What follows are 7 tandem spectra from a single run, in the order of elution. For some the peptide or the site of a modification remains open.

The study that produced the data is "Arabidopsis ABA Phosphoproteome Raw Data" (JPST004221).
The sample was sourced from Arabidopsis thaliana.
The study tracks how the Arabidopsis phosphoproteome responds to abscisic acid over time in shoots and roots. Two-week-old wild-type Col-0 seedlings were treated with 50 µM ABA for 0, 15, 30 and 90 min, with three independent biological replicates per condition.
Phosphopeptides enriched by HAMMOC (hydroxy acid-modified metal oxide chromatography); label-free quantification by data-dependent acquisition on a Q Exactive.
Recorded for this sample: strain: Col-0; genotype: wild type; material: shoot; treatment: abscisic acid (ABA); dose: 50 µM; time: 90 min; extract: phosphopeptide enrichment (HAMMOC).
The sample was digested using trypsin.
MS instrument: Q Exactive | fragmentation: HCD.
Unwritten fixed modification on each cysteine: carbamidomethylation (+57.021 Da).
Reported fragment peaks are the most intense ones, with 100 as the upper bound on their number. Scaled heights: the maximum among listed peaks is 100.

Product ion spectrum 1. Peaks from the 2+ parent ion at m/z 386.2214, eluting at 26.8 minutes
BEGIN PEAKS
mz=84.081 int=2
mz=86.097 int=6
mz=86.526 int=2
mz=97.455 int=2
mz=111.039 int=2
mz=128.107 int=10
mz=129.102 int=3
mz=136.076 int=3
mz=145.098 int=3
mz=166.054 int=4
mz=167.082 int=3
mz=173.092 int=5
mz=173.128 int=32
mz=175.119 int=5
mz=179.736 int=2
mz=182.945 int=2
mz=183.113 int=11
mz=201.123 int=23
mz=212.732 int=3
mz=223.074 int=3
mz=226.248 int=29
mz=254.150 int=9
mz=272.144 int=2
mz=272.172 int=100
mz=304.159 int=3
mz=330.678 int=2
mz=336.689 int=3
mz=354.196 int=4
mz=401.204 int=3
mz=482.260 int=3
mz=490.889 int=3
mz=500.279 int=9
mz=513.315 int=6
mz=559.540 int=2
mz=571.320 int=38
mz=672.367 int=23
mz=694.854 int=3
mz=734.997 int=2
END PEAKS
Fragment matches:
175.12,y1
272.17,y2
571.32,y5
672.37,y6
336.69,y6²⁺
201.12,b2
183.11,b2-H2O
254.15,b3-H2O
482.26,b5-H2O
173.13,a2
145.10,internal TA-CO
173.09,internal TA
401.20,internal TALD
86.10,imm. L/I
Match: VTALDPR
Match confidence: likely, 70%
Could also be: anything else - unlikely, 30%

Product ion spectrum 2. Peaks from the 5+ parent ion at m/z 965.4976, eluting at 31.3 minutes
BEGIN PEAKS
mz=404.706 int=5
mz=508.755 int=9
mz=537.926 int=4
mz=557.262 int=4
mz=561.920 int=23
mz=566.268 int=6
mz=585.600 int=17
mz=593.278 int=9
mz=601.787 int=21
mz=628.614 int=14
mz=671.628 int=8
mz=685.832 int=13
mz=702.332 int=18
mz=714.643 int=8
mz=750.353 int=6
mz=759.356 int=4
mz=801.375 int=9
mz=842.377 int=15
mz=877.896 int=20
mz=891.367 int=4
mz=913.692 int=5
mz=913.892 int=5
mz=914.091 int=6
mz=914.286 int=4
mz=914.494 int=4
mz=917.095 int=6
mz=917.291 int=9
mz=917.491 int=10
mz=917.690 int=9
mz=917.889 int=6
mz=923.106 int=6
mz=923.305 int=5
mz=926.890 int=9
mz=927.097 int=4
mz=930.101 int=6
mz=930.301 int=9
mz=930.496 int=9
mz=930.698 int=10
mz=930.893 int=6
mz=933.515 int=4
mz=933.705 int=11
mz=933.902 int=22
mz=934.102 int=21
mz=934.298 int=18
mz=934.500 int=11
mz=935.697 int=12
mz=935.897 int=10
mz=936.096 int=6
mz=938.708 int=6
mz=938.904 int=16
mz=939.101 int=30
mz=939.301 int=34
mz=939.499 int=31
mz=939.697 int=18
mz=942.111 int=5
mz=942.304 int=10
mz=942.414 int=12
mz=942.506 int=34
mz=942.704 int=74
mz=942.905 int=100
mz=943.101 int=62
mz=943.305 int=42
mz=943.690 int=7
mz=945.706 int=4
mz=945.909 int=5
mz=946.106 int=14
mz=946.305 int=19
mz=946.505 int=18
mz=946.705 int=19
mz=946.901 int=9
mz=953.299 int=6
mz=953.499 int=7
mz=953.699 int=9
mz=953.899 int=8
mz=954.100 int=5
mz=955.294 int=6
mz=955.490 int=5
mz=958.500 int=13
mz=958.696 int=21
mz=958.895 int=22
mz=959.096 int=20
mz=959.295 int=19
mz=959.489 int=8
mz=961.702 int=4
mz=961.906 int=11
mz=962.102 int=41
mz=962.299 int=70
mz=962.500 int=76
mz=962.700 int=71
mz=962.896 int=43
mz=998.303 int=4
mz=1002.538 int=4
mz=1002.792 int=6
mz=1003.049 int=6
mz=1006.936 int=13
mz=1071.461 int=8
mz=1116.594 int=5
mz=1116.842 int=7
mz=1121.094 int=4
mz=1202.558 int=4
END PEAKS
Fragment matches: no ion series assigned
Match: no peptide assigned

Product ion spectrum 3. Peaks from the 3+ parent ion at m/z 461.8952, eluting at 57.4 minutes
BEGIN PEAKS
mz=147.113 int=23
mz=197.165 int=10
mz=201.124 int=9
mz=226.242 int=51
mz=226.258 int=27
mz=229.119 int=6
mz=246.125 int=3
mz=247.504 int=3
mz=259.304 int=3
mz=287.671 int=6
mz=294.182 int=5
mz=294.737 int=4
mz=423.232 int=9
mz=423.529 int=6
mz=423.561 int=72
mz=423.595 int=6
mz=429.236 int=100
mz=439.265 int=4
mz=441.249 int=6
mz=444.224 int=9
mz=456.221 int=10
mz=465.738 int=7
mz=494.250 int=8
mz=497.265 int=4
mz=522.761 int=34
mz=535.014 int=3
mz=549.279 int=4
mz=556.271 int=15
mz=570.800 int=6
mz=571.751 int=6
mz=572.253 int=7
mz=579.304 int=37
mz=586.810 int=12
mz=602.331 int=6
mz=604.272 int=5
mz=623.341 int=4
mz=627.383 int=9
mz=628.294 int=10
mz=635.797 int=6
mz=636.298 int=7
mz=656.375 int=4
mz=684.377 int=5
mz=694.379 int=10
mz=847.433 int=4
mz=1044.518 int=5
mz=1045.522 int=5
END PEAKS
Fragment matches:
147.11,y1
294.18,y2
441.25,y3
556.27,y4
684.38,y5
847.43,y6
571.75,y9²⁺
628.29,y10²⁺
465.74,y7-H3PO4²⁺
494.25,y8-H3PO4²⁺
1044.52,y9-H3PO4
522.76,y9-H3PO4²⁺
579.30,y10-H3PO4²⁺
439.27,b5-H3PO4
602.33,b6-H3PO4
423.23,b8-H3PO4²⁺
429.24,precursor-H3PO4³⁺
456.22,precursor-NH3³⁺
572.25,y9²⁺ M+1
1045.52,y9-H3PO4 M+1
Match: KIGGT[+79.9663]YKDFFK
Match confidence: confident, 99%
Mods: phosphorylation on T5
Bond coverage: 8 of 10
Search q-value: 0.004
Protein's organism: Arabidopsis thaliana
Order not fixed by the main ion series: G3-T5

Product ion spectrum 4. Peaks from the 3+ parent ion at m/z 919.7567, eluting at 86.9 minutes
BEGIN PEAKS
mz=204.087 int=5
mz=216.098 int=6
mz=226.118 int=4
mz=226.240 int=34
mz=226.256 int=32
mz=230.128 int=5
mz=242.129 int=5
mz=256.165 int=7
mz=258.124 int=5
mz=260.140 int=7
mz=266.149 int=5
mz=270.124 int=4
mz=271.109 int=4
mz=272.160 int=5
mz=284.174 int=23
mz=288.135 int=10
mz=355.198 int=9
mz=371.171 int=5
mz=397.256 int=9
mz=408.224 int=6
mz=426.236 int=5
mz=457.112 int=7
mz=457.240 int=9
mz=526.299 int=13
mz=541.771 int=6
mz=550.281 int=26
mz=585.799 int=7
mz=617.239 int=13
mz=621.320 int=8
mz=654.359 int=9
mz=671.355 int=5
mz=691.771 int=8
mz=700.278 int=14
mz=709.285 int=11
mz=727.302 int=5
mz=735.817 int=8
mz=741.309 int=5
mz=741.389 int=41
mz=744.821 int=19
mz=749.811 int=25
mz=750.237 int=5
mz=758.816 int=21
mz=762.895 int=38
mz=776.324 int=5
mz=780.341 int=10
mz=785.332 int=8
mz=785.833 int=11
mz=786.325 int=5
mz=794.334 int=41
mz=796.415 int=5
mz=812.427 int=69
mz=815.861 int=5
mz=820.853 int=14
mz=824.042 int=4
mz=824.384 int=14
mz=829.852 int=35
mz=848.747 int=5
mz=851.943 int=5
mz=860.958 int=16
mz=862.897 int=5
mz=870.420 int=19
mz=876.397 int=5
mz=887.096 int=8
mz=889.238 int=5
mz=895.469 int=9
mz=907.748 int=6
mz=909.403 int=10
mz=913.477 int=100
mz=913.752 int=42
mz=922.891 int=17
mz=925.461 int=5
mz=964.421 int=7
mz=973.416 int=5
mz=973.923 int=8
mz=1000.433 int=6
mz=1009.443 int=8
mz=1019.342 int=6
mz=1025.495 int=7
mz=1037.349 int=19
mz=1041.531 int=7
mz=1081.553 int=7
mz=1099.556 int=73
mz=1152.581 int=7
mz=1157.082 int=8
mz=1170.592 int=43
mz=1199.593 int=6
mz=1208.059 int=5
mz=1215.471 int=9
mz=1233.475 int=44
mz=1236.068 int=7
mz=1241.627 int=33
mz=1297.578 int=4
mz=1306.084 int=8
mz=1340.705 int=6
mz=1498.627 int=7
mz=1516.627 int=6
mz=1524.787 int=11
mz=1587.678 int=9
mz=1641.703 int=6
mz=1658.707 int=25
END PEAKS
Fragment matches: no ion series assigned
Match: unknown

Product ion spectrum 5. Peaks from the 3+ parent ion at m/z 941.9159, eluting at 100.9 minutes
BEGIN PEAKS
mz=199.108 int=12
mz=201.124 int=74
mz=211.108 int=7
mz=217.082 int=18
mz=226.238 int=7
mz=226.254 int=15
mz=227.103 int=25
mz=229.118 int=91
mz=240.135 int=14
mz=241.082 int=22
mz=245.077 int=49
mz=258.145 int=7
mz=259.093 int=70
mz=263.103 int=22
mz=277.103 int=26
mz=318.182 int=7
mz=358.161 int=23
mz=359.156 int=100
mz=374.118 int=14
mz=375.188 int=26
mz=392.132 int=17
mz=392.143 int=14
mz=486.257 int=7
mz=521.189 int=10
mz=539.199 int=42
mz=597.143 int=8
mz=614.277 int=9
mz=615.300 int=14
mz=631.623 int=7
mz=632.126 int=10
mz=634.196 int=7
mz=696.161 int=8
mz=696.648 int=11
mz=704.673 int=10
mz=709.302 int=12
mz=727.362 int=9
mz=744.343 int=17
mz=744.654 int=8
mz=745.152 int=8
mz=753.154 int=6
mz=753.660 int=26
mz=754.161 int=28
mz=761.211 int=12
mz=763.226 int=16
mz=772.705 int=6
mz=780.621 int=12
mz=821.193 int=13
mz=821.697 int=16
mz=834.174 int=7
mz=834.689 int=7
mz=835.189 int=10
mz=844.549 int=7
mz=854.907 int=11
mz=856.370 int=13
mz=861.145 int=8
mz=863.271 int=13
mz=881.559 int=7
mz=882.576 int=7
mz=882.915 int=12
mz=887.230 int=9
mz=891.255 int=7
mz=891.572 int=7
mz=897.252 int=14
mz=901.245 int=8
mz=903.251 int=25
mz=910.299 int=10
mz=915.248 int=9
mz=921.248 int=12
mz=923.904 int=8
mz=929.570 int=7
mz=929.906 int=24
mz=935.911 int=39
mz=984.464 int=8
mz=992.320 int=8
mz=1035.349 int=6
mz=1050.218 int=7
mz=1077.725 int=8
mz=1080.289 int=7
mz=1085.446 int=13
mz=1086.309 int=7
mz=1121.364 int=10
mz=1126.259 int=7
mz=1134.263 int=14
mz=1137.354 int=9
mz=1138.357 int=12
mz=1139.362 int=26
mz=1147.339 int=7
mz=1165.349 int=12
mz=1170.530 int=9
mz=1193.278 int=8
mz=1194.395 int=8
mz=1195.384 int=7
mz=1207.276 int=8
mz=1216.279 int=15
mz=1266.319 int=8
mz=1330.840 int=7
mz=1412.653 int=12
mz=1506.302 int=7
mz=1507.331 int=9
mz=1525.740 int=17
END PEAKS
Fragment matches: no ion series assigned
Match: unidentified
Several fragments fit a peptide of similar m/z: DLQQEIQEGEIEIPEN/2 at m/z 942.45, with b2 229.12, y3 359.16, b5 614.28, b6 727.36, b8 984.46, b10 1170.53, b12 1412.65, b13 1525.74

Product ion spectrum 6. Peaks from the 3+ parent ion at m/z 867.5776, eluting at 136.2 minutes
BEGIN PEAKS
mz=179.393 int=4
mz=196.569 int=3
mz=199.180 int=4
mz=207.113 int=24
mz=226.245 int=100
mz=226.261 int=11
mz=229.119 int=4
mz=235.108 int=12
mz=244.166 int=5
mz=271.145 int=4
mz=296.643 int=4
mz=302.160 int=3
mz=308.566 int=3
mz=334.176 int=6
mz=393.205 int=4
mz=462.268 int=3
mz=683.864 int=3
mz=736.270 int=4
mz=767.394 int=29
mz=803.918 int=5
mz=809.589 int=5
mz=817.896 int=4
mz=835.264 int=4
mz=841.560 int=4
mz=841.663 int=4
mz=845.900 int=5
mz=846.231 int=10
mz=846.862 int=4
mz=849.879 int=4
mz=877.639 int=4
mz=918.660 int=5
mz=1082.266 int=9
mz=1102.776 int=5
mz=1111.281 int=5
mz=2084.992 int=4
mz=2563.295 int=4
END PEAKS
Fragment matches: no ion series assigned
Match: no reliable match

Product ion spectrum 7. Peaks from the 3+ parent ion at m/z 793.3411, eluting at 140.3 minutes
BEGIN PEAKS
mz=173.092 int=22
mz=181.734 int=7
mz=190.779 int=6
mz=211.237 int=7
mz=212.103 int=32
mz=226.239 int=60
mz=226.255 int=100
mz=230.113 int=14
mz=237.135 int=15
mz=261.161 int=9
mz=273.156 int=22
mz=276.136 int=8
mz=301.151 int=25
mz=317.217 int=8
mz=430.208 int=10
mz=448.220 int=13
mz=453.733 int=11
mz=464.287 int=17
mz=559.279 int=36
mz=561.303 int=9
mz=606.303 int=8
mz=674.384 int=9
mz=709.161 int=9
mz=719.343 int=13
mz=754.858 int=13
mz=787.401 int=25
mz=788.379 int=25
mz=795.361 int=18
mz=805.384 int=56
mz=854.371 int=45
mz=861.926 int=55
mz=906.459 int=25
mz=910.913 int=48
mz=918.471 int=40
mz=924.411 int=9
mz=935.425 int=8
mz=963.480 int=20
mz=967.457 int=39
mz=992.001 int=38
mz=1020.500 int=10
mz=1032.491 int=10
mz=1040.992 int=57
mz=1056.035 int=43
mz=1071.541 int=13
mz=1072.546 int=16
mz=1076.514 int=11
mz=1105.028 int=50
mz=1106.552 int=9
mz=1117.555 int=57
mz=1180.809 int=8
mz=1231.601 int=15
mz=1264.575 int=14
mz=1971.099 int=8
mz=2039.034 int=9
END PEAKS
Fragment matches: no ion series assigned
Match: no confident match